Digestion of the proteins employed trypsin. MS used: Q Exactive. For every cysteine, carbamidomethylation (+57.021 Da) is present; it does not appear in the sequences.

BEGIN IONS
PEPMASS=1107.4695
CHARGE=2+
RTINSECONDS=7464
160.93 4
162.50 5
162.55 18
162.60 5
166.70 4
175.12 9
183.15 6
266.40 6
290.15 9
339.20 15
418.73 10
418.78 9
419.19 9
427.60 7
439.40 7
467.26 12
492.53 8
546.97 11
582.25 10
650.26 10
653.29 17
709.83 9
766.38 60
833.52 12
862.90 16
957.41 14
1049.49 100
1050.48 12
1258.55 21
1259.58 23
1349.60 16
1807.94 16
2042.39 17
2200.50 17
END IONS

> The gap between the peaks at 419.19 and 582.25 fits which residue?
Gap: 163.06 | Match: tyrosine (Y) | Residue mass: 163.06

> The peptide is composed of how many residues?
The peptide is 19 residues long.

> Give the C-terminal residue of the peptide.
Arginine, symbol R.

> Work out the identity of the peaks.
| m/z | ion |
|---|---|
| 175.12 | y1 |
| 290.15 | y2 |
| 339.20 | internal-PLQ |
| 419.19 | y3 |
| 467.26 | internal-PLQQ |
| 582.25 | y4 |
| 653.29 | y5 |
| 766.38 | y6 |
| 957.41 | y16^2 |
| 1049.49 | y9 |

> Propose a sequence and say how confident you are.
GGWPLQQCS[Phospho]APADLAYEDR (confidence 99%)

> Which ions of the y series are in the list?
y1, y2, y3, y4, y5, y6, y9 and y16.

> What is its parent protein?
Protein phosphatase 1E (ppm1e, A0A6P6Q7W3, Carassius auratus), residues 449 to 467.

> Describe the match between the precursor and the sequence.
The calculated m/z comes out at 1107.4697, for an error of -0.2 ppm.

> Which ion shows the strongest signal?
m/z 1049.49 is identified as y9, representing the last 9 residues (PADLAYEDR), charge 1+.